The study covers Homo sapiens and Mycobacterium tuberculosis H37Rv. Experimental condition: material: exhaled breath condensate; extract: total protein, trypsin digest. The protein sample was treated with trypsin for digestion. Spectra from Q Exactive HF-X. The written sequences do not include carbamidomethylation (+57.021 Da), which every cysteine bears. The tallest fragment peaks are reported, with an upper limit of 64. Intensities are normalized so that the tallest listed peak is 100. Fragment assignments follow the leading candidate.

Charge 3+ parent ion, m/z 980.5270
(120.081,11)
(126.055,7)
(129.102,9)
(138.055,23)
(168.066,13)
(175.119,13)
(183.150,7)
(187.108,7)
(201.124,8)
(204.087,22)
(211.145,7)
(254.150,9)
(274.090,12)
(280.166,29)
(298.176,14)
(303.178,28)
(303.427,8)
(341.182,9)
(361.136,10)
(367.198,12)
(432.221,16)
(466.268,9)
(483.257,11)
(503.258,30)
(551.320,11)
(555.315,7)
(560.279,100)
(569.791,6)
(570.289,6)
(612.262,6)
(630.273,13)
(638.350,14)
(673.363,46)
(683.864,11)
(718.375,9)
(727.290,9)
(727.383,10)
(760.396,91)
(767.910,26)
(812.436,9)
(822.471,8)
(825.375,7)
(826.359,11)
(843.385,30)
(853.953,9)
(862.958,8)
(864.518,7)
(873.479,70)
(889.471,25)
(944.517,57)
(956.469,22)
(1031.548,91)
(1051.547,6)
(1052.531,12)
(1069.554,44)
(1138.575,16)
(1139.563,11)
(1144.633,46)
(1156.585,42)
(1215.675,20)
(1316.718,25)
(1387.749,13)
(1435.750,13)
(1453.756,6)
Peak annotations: 175.119 (y1+), 183.150 (internal PL-CO), 187.108 (internal SV), 201.124 (internal LS), 211.145 (internal PL), 280.166 (internal LSP-H2O), 298.176 (internal LSP), 303.178 (y2+), 361.136 (b4+), 432.221 (y3+), 483.257 (internal PTANV), 503.258 (y4+), 560.279 (y5+), 612.262 (b7-H2O+), 630.273 (b7+), 673.363 (y6+), 727.290 (b8-NH3+), 760.396 (y7+), 825.375 (b9-H2O+), 826.359 (b9-NH3+), 843.385 (b9+), 873.479 (y8+), 944.517 (y9+), 956.469 (b10+), 1031.548 (y10+), 1051.547 (b11-H2O+), 1052.531 (b11-NH3+), 1069.554 (b11+), 1138.575 (b12-H2O+), 1139.563 (b12-NH3+), 1144.633 (y11+), 1156.585 (b12+), 1215.675 (y12+), 1316.718 (y13+), 1387.749 (y14+), 1435.750 (b15-H2O+), 1453.756 (b15+)
Candidates, best first:
* SGESPTANVLLSPLSVATALSALSLGAEQR - confident
Modifications: none
Chemical formula: C126H215N35O45
Calculated mass: 2938.5611 Da
Precursor error: -0.7 ppm
Bond coverage: 21 of 29
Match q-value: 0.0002